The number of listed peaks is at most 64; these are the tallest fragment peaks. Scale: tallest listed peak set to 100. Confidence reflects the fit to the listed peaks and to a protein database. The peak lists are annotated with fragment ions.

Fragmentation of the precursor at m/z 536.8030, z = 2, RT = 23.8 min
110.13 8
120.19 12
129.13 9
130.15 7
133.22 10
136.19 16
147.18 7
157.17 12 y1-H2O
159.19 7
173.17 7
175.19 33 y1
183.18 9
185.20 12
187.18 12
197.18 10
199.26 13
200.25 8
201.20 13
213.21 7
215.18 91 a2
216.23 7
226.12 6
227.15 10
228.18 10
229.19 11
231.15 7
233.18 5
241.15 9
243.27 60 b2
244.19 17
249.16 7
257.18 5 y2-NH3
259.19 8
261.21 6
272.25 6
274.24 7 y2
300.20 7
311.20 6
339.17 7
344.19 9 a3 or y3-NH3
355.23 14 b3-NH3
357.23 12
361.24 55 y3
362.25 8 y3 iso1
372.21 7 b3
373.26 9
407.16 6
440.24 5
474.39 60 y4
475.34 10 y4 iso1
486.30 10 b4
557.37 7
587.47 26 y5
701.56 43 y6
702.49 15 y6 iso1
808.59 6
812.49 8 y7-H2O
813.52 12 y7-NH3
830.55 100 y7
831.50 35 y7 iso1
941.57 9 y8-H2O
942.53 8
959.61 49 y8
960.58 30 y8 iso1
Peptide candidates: {"IEENLISVR": 0.99}
Mods: none
Chemical formula: C46H81N13O16
Calculated mass: 1071.5924 Da
Matched intensity: 67%
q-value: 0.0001
Protein match: Mitochondrial-processing peptidase subunit alpha (LOC552175, A0A7M7L5B1)
Residues: 294-302
Residues whose order the peaks leave open: none

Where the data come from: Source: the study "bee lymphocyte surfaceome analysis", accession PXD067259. The sample under study is from Apis mellifera. Sample conditions: material: hemocytes; extract: cell-surface tryptic shaving peptides. The proteins underwent trypsin digestion. MS instrument: Orbitrap Exploris 240 | fragmentation: HCD. Fragments were measured at unit resolution, so match them within 0.5 m/z.